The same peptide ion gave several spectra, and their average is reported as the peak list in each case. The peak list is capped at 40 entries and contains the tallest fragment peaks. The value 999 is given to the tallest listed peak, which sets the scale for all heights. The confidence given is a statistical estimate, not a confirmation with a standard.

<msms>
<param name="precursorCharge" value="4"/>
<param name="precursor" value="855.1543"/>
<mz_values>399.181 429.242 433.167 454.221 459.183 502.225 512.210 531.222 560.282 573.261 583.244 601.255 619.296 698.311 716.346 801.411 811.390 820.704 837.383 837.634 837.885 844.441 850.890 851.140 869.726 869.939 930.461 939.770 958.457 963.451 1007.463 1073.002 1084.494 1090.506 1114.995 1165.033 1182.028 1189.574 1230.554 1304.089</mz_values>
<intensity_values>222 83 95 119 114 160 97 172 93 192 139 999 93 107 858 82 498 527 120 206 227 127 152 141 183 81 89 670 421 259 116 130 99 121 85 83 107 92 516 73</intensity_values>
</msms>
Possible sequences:
  APTEMAPLFPGC[Carbamidomethyl]DYEHWLIVMDKPGGEGATK | good, 90%
Mods: carbamidomethylation on C12
Calculated mass: 3416.5880 Da
Matched intensity: 89%
Peak annotations: 399.181 = b4; 429.242 = int(APLF); 433.167 = int(TEMA); 459.183 = int(PTEM); 512.210 = b5-H2O; 573.261 = a6; 583.244 = b6-H2O; 601.255 = b6; 619.296 = y7; 698.311 = b7; 716.346 = y8; 801.411 = y15++; 811.390 = b8; 820.704 = y22+++; 837.383 = y30++++; 837.634 = y30++++ iso1; 837.885 = y30++++ iso2; 844.441 = y9; 850.890 = precursor-NH3++++; 851.140 = precursor-NH3++++ iso1; 869.726 = y23+++; 869.939 = y16++; 930.461 = a9; 939.770 = y25+++; 958.457 = b9; 963.451 = y26+++; 1090.506 = y11; 1114.995 = b19++; 1182.028 = y21++; 1189.574 = y12; 1230.554 = y22++; 1304.089 = y23++

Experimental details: Taxon: Zea mays. Fragmentation used: CID.